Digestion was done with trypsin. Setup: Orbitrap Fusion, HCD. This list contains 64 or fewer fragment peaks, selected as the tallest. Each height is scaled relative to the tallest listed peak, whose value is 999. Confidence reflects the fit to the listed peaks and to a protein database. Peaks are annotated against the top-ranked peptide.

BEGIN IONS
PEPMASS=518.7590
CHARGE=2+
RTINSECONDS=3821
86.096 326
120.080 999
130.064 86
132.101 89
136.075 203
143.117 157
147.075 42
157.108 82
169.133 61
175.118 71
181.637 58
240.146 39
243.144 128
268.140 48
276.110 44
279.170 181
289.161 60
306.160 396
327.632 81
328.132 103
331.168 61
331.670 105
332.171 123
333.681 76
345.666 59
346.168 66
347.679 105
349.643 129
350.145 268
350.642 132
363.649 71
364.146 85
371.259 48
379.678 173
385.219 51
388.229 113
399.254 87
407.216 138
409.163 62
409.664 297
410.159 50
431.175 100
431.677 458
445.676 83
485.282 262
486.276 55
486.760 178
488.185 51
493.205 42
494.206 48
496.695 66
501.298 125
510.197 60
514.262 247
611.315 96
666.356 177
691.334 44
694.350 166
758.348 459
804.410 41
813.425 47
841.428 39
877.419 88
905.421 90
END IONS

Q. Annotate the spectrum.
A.
120.080,imm(F)
758.348,b6
306.160,b5^2
86.096,imm(L/I)
514.262,b4
279.170,y2
486.760,precursor-CH4SO^2
379.678,b6^2
694.350,b6-CH4SO
611.315,b5
905.421,b7
132.101,y1
877.419,a7
385.219,b3

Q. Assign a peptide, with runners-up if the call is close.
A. LRDEPM(ox)FL - very likely

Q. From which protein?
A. Eukaryotic translation initiation factor 3 subunit C (TIF3C1, O49160), residues 385 to 392; number of other genes with the same peptide: 3.